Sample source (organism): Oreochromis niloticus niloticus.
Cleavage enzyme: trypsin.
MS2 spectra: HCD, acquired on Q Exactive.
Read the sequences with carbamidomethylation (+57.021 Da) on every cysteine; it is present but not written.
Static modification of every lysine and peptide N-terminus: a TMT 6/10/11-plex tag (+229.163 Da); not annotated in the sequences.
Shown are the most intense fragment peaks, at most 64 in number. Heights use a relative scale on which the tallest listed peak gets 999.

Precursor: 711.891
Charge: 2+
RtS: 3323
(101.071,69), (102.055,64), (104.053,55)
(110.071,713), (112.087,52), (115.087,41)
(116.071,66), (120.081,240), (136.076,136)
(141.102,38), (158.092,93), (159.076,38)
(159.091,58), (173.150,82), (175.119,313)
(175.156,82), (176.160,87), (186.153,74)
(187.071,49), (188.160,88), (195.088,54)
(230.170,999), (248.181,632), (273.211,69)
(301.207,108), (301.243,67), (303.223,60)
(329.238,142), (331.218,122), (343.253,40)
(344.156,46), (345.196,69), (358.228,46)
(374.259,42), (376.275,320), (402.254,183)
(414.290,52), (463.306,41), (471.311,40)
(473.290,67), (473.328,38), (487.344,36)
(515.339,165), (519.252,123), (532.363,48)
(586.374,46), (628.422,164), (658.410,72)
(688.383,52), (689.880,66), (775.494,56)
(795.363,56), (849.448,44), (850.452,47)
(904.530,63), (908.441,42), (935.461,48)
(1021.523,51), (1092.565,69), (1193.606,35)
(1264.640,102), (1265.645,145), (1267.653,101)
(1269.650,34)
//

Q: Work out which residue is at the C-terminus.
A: That is arginine (R).

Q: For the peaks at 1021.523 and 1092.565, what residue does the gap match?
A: The step is 71.042; alanine (A) has residue mass 71.037 and matches it.

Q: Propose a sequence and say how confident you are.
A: TALIFEGTGER [99%]

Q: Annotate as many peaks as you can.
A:
mz,ion
102.055,E immonium
112.087,R-NH3 immonium
120.081,F immonium
158.092,y1-NH3
175.119,y1
230.170,intact tag
303.223,a1
331.218,b1
344.156,y3-NH3
374.259,a2
402.254,b2
487.344,a3
515.339,b3
519.252,y5
628.422,b4
775.494,b5
795.363,y7
904.530,b6
908.441,y8
1021.523,y9
1092.565,y10